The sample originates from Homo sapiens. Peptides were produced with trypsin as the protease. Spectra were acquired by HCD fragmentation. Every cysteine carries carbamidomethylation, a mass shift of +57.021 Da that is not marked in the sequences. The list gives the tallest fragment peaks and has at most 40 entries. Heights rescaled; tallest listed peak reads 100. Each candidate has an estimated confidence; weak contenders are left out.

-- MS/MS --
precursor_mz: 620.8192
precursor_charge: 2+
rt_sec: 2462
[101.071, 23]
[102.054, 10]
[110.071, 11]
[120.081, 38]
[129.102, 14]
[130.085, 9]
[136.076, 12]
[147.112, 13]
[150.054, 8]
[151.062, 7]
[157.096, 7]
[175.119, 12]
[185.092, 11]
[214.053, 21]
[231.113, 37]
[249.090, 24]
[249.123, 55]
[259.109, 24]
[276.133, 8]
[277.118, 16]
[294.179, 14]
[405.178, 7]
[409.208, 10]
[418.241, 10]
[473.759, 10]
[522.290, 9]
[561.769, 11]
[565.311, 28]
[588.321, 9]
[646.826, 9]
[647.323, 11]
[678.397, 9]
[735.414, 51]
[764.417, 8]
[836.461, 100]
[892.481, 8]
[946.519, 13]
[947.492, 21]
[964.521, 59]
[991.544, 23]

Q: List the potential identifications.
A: [Acetyl]-SFQTGLFTAAR, probability 99%

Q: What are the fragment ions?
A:
836.461: y8
964.521: y9
249.123: a2
735.414: y7
120.081: imm F
565.311: y5
259.109: b2-H2O
101.071: imm Q
947.492: y9-NH3
277.118: b2
946.519: y9-H2O
175.119: y1
473.759: y9-H2O 2+
102.054: a1
418.241: y4
678.397: y6
276.133: internal-FQ
405.178: b3